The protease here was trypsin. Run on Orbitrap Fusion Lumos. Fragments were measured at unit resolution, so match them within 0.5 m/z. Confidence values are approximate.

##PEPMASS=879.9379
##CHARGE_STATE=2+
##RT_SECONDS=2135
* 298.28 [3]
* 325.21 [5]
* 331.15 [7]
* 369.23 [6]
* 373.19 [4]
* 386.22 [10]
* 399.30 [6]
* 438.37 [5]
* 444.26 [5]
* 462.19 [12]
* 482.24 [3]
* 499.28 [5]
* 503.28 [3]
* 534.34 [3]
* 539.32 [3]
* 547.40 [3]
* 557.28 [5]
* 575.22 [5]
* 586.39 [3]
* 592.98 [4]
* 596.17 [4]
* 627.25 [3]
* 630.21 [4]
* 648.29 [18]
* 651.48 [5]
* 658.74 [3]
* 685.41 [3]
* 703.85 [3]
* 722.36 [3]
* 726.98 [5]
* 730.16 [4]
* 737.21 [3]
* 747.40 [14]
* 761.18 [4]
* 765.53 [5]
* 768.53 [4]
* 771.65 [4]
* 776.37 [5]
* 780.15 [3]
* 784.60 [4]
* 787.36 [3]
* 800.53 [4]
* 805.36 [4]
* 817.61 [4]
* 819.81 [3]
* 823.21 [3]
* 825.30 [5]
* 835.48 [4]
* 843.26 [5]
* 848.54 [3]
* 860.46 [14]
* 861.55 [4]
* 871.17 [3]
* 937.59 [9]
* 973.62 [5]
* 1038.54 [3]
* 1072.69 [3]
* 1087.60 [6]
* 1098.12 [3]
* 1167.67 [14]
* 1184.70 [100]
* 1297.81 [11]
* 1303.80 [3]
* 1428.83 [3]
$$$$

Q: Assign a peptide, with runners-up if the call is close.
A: GSDAMIPNLLVNNGDTK [99%]

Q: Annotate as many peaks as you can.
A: b4 331.15, b5-18 444.26, b5 462.19, y5 534.34, b6-18 557.28, b6 575.22, y11^2 592.98, y6-18 630.21, y6 648.29, y7 747.40, y8 860.46, y8 M+1 861.55, y9 973.62, y10 1087.60, y11-17 1167.67, y11 1184.70, y12 1297.81, y13 1428.83

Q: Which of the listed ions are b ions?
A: b4, b5 and b6.